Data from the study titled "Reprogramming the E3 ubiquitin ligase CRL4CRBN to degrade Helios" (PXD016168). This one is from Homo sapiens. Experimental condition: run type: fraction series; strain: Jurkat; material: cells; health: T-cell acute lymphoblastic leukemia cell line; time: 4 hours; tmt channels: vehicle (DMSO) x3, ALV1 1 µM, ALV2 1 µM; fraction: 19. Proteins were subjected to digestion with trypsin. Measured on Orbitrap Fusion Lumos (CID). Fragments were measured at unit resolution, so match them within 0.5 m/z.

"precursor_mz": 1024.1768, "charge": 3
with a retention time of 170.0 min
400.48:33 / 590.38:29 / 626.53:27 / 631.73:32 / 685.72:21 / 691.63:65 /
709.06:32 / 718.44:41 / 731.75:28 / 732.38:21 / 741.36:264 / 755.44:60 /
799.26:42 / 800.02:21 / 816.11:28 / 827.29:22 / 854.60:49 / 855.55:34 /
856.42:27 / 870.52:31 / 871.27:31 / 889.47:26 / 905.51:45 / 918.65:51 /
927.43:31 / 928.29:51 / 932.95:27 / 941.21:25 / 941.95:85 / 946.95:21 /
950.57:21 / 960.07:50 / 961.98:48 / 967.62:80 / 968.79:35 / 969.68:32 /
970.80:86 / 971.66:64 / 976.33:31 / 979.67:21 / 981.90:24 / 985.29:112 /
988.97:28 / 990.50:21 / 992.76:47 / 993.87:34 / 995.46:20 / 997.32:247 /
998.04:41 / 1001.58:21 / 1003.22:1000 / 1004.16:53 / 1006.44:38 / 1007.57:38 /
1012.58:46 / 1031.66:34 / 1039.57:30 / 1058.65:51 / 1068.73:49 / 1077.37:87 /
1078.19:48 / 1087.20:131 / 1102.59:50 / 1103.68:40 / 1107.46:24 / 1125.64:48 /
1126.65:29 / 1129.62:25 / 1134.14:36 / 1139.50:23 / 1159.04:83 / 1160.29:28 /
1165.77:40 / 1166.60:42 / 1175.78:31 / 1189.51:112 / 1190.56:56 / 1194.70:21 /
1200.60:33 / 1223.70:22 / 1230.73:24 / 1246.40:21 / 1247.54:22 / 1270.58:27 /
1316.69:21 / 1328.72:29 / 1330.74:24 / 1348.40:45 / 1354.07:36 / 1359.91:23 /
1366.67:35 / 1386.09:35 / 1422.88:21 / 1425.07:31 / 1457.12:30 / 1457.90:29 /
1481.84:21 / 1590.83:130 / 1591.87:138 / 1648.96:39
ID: (+229.16)-AVLIDEVC(+57.02)TMNDGPHSALYTMM(+15.99)K(+229.16)
Chance of being right: 50%
Alternative assignments: (+229.16)-AVLIDEVC(+57.02)TMNDGPHSALYTM(+15.99)MK(+229.16) (prob. 50%)
Protein: Pumilio homolog 1 (PUM1, Q14671)
Protein positions: 1095-1117
Taxon: Homo sapiens
Peak annotations, taking the likeliest candidate: {"741.36": "b5 or y11^2", "1591.87": "b12 isotope", "1590.83": "b12", "1189.51": "y8", "985.29": "b16^2", "1077.37": "b18^2", "941.95": "b15^2", "1159.04": "b19^2", "755.44": "y4", "1190.56": "y8 isotope", "1102.59": "y7", "1103.68": "y7 isotope", "1031.66": "y6", "870.52": "b6", "626.53": "b4", "1129.62": "b8", "1230.73": "b9"}